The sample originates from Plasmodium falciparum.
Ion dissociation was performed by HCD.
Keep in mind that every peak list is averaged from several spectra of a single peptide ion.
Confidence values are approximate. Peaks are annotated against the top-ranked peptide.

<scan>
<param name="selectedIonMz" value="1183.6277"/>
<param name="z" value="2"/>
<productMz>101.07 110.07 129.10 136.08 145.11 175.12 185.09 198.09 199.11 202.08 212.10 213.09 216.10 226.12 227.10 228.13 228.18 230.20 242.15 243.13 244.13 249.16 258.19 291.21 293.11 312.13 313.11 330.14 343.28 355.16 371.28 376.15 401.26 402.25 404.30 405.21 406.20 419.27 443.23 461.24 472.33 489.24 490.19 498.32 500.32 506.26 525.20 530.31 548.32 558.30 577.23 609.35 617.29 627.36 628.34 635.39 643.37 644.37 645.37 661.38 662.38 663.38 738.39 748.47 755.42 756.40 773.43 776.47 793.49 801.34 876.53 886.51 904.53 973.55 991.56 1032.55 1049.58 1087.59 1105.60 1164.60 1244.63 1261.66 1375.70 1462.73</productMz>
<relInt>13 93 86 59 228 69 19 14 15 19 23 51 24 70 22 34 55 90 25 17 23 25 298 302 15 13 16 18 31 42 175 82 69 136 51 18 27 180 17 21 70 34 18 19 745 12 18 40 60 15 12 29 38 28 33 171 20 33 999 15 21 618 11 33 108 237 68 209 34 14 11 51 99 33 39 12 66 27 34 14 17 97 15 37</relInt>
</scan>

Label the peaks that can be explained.
imm Q (101.07), imm Y (136.08), cleaved tag (145.11), PD-CO internal (185.09), QS-H2O internal (198.09), PE-CO internal (199.11), SN internal (202.08), NP internal (212.10), PD internal (213.09), QS internal (216.10), QP internal (226.12), PE internal (227.10), a1 (230.20), IQ internal (242.15), IE internal (243.13), b1 (258.19), y1 (291.21), EY internal (293.11), QSN-H2O internal (312.13), QSN internal (330.14), a2 (343.28), QPE internal (355.16), b2 (371.28), PDY internal (376.15), y2-H2O (401.26), y2-NH3 (402.25), YIQ internal (405.21), IEY internal (406.20), y2 (419.27), IQSN internal (443.23), a3 (472.33), PDYI internal (489.24), NPDY internal (490.19), b3 (500.32), y3-H2O (530.31), y3 (548.32), PDYIQ internal (617.29), y4-H2O (627.36), y4-NH3 (628.34), a4 (635.39), y4 (645.37), b4 (663.38), a5 (748.47), y5-H2O (755.42), y5-NH3 (756.40), y5 (773.43), b5 (776.47), a6 (876.53), y6 (886.51), b6 (904.53), b7-H2O (973.55), b7 (991.56), y7-NH3 (1032.55), y7 (1049.58), b8-H2O (1087.59), b8 (1105.60), y8 (1164.60), y9-NH3 (1244.63), y9 (1261.66), y10 (1375.70), y11 (1462.73)

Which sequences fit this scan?
(+144.10)-LIEYIQSNPDYIQPEQK(+144.10)
P(correct): 99%

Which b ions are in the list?
b1, b2, b3, b4, b5, b6, b7 and b8.

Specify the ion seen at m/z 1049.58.
Identity of m/z 1049.58: y7 - the last 7 residues (YIQPEQK), charge 1+.

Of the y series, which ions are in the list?
y1, y2, y3, y4, y5, y6, y7, y8, y9, y10 and y11.